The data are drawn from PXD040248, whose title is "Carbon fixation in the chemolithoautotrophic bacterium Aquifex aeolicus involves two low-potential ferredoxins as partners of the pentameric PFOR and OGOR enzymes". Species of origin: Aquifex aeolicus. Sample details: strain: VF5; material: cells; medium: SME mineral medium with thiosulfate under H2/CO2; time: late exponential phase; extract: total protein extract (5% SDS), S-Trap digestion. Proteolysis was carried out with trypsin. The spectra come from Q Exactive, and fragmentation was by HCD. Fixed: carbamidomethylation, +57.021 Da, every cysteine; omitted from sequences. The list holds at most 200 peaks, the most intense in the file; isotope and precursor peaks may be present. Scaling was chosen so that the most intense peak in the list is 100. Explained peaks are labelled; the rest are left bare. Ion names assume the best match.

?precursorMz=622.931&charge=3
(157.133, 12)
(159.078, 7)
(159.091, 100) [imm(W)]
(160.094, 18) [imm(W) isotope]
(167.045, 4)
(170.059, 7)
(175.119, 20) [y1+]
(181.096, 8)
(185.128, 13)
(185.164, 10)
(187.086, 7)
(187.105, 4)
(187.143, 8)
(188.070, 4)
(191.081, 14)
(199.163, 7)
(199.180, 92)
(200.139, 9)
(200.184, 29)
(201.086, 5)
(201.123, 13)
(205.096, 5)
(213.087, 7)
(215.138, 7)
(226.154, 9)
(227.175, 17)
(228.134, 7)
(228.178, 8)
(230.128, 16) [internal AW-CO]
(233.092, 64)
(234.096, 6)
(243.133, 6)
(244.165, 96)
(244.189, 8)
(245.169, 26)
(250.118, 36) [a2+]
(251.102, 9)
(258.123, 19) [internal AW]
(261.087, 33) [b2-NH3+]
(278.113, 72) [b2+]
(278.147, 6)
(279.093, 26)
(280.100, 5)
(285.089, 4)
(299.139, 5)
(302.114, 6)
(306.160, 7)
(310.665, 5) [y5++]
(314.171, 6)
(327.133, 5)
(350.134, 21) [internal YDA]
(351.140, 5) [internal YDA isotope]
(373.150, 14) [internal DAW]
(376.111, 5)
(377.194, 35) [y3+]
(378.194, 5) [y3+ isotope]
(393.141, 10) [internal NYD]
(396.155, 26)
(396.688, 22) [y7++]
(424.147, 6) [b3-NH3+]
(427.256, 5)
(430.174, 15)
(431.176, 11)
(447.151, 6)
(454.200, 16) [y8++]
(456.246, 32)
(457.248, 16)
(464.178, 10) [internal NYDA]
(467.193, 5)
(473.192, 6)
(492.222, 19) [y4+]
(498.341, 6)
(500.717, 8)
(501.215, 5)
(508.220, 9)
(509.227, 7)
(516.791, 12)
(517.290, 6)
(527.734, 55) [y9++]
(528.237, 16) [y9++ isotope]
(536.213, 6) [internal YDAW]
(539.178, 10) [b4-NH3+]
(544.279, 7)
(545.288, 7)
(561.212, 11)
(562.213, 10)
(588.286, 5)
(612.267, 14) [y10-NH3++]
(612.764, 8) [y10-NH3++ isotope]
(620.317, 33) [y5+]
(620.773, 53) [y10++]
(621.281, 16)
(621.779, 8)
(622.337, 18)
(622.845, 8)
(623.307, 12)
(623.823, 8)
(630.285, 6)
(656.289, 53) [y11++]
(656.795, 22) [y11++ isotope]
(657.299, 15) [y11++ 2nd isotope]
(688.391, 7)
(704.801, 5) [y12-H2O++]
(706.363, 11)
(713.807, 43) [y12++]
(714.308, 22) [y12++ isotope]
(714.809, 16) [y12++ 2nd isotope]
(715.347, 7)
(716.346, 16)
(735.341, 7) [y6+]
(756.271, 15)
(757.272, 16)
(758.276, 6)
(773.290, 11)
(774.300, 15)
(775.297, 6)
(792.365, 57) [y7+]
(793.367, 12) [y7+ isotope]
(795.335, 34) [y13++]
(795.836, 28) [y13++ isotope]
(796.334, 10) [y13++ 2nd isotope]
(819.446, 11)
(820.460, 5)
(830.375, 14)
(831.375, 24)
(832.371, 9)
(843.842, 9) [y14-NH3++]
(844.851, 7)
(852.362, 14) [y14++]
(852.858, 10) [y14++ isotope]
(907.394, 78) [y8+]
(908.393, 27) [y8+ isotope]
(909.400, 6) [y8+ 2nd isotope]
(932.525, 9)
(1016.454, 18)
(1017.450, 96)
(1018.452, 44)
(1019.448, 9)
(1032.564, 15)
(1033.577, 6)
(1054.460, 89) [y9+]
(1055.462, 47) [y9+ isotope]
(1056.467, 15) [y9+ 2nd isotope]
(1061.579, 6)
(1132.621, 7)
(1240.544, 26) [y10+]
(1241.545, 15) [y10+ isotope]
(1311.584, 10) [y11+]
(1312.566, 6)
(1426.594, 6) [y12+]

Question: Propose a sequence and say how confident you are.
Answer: YNYDAWFN(+0.98)GDKDMAR, very high

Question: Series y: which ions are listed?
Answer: y1, y3, y4, y5, y6, y7, y8, y9, y10, y11, y12, y13 and y14.